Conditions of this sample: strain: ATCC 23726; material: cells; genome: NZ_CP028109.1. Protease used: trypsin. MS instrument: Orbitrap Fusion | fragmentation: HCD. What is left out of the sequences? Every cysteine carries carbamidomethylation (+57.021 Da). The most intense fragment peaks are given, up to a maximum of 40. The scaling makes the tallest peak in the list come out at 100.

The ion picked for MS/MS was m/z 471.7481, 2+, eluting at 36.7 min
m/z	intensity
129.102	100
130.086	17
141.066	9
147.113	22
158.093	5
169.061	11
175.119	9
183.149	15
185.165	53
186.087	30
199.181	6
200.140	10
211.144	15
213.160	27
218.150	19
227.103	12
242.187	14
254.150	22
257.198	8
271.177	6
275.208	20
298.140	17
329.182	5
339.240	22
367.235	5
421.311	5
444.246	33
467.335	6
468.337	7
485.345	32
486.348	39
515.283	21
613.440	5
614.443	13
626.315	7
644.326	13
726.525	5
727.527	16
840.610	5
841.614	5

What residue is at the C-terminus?
Lysine (K)

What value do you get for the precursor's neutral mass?
Neutral mass: 941.482 Da; formula: (m/z − 1.00728) × 2.

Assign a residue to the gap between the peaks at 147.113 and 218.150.
The two peaks differ by 71.037; this matches alanine (A), residue mass 71.037.

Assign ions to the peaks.
y1-H2O	129.102
y4	444.246
b2	186.087
y1	147.113
y5	515.283
y2	218.150
int EAP	298.140
y1-NH3	130.086
y6	644.326
b2-NH3	169.061
y2-H2O	200.140
y6-H2O	626.315
a3	271.177
a2	158.093
y3-H2O	329.182

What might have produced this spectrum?
ANIEAPEAK, probability 99%